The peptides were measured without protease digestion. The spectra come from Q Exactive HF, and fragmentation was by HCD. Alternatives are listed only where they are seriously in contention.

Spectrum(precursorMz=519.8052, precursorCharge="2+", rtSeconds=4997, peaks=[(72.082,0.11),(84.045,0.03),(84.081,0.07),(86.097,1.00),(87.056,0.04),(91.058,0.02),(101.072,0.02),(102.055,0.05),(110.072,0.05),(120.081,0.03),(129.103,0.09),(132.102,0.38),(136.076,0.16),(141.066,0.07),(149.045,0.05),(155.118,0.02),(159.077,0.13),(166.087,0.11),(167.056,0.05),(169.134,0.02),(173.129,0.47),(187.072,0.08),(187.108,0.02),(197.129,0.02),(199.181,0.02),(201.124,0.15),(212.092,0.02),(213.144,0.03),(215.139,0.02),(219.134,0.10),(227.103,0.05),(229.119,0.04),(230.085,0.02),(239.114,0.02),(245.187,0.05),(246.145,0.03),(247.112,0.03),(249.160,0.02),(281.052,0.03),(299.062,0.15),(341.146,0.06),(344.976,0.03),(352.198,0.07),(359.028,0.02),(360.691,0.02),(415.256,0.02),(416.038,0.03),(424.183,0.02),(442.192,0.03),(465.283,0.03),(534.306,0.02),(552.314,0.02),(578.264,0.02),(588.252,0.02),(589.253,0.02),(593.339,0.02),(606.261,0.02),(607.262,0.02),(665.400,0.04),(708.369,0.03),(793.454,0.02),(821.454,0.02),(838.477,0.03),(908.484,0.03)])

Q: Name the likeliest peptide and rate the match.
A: {"SLLTHIQNL": "confident"}

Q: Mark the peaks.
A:
ion	m/z
Q-NH3 immonium	84.05
L/I immonium	86.10
N immonium	87.06
Q immonium	101.07
H immonium	110.07
y1+	132.10
a2+	173.13
int LT-H2O	197.13
b2+	201.12
int LT	215.14
y2-NH3+	229.12
int TH	239.11
y2+	246.15
int LTH	352.20
b4+	415.26
int LLTH	465.28
b5-H2O+	534.31
b5+	552.31
b6+	665.40
y6-NH3+	708.37
b7+	793.45
y7-NH3+	821.45
y7+	838.48

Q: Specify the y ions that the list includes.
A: y1, y2 and y7.

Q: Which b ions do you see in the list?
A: b2, b4, b5, b6 and b7.